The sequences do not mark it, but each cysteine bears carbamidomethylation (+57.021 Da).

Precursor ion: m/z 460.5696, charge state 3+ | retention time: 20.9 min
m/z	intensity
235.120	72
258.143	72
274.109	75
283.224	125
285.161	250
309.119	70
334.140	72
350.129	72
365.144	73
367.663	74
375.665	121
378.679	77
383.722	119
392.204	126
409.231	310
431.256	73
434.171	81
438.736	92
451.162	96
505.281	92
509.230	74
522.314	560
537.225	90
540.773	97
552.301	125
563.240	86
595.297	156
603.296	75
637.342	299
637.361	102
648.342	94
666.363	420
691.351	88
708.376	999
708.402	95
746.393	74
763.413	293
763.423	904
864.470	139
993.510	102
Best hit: LGESETPPHGLSR (very high, 99%)
Formula: C58H94N18O21; Calculated monoisotopic mass: 1378.6841 Da; Error: +2.1 ppm; From protein: DUF2336 domain-containing protein (CCNA_02720, A0A0H3CBC6); Location: 68-80; Species: Caulobacter vibrioides; Precursor neutral mass: 1378.687 Da
Assignments:
235.120	72	unassigned
258.143	72	int(GLS)
274.109	75	unassigned
283.224	125	unassigned
285.161	250	y5^2
309.119	70	unassigned
334.140	72	unassigned
350.129	72	unassigned
365.144	73	unassigned
367.663	74	unassigned
375.665	121	unassigned
378.679	77	unassigned
383.722	119	unassigned
392.204	126	unassigned
409.231	310	unassigned
431.256	73	unassigned
434.171	81	unassigned
438.736	92	unassigned
451.162	96	unassigned
505.281	92	unassigned
509.230	74	unassigned
522.314	560	unassigned
537.225	90	unassigned
540.773	97	y10^2
552.301	125	unassigned
563.240	86	unassigned
595.297	156	unassigned
603.296	75	b12^2
637.342	299	unassigned
637.361	102	unassigned
648.342	94	unassigned
666.363	420	y6
691.351	88	unassigned
708.376	999	unassigned
708.402	95	unassigned
746.393	74	y7-NH3
763.413	293	unassigned
763.423	904	y7
864.470	139	y8
993.510	102	y9

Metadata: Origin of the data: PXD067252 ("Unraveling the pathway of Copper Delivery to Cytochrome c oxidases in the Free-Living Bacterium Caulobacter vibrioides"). Sample from Caulobacter vibrioides NA1000. The sample: strain: NA1000; material: whole cells. The proteins were cleaved with trypsin. Acquisition instrument: timsTOF Pro.